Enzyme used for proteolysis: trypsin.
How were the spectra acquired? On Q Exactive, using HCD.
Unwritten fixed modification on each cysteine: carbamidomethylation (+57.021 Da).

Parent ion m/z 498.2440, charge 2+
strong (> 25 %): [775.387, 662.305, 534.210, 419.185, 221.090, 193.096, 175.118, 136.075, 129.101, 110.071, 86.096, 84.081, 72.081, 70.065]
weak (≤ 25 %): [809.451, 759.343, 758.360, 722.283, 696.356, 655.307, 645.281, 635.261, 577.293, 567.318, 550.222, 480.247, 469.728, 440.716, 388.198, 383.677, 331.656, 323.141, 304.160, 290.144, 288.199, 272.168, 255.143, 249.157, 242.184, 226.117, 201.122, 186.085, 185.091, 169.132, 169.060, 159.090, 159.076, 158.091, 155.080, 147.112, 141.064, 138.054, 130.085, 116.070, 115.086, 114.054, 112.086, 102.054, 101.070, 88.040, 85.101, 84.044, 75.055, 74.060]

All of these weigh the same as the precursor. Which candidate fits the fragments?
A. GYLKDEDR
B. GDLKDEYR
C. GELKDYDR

Option A: GYLKDEDR. Looking at matched b and y ions, we get 11 for A, 2 for B and 3 for C.

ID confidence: secure
Ion assignments: 84.04 imm. E-H2O | 84.08 imm. K-NH3 | 86.10 imm. L/I | 88.04 imm. D | 102.05 imm. E | 112.09 imm. R-NH3 | 136.08 imm. Y | 158.09 y1-NH3 | 175.12 y1 | 193.10 a2 | 221.09 b2 | 242.18 LK internal | 290.14 y2 | 323.14 y5-NH3^2 | 331.66 y5^2 | 388.20 y6^2 | 419.19 y3 | 469.73 y7^2 | 534.21 y4 | 577.29 b5 | 645.28 y5-NH3 | 662.31 y5 | 758.36 y6-NH3 | 775.39 y6